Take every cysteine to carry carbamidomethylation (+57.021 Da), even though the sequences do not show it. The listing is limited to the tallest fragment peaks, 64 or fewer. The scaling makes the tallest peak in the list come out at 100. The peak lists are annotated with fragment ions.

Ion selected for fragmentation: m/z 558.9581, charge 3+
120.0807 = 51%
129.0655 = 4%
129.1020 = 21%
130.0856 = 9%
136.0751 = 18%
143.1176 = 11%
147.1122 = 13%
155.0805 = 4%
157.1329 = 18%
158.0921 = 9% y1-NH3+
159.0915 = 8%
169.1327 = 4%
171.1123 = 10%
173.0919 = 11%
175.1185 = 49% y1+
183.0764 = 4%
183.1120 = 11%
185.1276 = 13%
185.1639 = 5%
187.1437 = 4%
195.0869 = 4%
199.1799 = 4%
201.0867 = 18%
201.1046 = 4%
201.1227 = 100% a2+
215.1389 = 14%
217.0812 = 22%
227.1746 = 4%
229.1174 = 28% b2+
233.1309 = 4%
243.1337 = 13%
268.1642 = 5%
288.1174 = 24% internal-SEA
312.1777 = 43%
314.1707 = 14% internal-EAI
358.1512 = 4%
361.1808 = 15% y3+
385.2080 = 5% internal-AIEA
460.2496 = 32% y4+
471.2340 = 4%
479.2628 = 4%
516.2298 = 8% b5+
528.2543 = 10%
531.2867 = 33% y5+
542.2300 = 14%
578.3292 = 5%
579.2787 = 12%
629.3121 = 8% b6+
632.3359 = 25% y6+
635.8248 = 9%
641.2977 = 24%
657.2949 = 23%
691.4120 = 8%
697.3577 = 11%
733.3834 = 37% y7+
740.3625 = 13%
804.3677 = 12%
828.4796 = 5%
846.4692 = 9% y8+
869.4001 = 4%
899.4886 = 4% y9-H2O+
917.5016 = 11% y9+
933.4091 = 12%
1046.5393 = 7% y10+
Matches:
* DLSEAIEALTTAVADR: high, 99%
Mass error: +3.1 ppm
Intensity explained: 44%
Neutral mass: 1673.852 Da
Residues the ladder does not order: D1-L2, S3-A5, A14-D15

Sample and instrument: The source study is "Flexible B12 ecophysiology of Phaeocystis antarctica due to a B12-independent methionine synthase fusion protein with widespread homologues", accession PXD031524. Sample from Phaeocystis antarctica. The proteins were cleaved with trypsin. The mass spectrometer used for acquisition was Q Exactive.